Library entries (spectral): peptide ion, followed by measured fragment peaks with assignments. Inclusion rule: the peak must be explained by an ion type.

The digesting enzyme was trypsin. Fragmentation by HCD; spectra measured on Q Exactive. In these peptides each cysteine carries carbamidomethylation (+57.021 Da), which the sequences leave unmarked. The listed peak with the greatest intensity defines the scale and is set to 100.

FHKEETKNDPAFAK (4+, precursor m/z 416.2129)
120.081 100 Imm-F
129.102 57 y_1-H2O
130.086 24 y_1-NH3
141.102 8 int. PA-CO
147.113 38 y_1
169.097 19 int. PA
183.113 3 y_3(2+)
191.118 10 int. AF-CO
200.139 7 y_2-H2O
201.123 3 y_2-NH3
218.150 35 y_2
219.113 9 int. AF
257.139 13 a_2
266.161 7 int. HK
267.157 12 y_5(2+)
285.134 45 b_2
316.165 14 int. PAF
365.218 41 y_3
377.179 17 b_9(3+)
387.204 7 int. PAFA
409.531 7 b_10(3+)
436.255 19 y_4
450.733 5 b_7(2+)
459.219 3 int. TKND
499.241 5 b_8-NH3(2+)
505.592 4 y_13(3+)
505.925 4 y_13(3+) iso1
507.754 9 b_8(2+)
533.308 33 y_5
542.271 4 b_4
556.263 5 b_9-H2O(2+)
556.758 6 b_9-NH3(2+)
565.267 16 b_9(2+)
649.310 3 b_11(2+)
649.814 4 b_11(2+) iso1
Assignment confidence: very high, 99%